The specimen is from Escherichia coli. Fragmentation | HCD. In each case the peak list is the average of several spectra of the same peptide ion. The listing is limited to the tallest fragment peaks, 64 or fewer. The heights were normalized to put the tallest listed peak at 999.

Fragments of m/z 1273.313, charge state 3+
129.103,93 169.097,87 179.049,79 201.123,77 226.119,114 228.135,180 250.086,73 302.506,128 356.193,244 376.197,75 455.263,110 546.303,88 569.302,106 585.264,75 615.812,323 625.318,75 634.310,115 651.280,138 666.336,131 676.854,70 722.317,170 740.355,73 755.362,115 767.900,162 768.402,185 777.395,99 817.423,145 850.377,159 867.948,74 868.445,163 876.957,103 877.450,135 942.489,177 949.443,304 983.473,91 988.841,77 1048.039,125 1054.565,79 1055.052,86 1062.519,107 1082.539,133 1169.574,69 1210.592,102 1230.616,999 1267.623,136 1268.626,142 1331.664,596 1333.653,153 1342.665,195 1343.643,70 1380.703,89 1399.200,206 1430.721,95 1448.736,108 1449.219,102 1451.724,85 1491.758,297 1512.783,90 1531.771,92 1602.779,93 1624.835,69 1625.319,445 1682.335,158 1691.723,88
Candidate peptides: {"LNQVNPQQVIFAQQN[Deamidated]PDVIDQGVFHNDVIAVSNR": 0.65, "LNQVNPQQVIFAQQNPDVIDQGVFHN[Deamidated]DVIAVSNR": 0.25}
The doubt is over which residue is modified.
Organism: Escherichia coli
Explained peaks for the first candidate:
ion	m/z
b2	228.135
b3	356.193
y3	376.197
b4	455.263
y5	546.303
b5	569.302
y12-H2O++	676.854
b7-NH3	777.395
y19++	1048.039
y21++	1169.574
prec-NH3+++	1267.623
y24-H2O++	1333.653
y24++	1342.665
y25++	1399.200
y26++	1448.736
y26++ isotope	1449.219
y27++	1512.783
y29++	1625.319
y30++	1682.335